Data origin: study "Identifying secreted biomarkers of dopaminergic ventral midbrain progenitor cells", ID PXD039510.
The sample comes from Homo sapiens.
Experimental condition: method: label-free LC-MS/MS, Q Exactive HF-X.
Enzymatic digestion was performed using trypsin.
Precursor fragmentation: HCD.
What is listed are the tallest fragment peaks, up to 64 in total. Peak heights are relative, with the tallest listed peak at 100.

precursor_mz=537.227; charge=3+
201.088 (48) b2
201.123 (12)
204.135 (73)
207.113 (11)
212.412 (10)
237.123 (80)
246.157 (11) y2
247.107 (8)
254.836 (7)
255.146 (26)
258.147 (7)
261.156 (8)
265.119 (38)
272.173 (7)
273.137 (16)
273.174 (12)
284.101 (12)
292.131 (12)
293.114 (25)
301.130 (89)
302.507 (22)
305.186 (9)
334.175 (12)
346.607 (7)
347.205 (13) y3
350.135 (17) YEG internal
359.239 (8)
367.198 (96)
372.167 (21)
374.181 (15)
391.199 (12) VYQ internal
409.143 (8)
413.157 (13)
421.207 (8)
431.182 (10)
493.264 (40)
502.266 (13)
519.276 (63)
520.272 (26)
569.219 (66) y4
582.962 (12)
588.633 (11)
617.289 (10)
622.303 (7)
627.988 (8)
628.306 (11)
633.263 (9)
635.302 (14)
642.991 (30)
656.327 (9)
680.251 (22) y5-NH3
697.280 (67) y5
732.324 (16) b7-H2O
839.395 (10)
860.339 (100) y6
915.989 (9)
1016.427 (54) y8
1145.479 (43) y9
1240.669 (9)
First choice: AETYEGVYQC(cys)TAR
Assignment confidence: fairly confident, 90%
Other contenders: -
PTMs: cysteinylation on C10
Molecular formula: C66H100N18O25S2
Cleavages seen: 8 of 12
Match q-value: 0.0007
Order not fixed by the main ion series: A1-E2, T3-Y4, G6-V7, A12-R13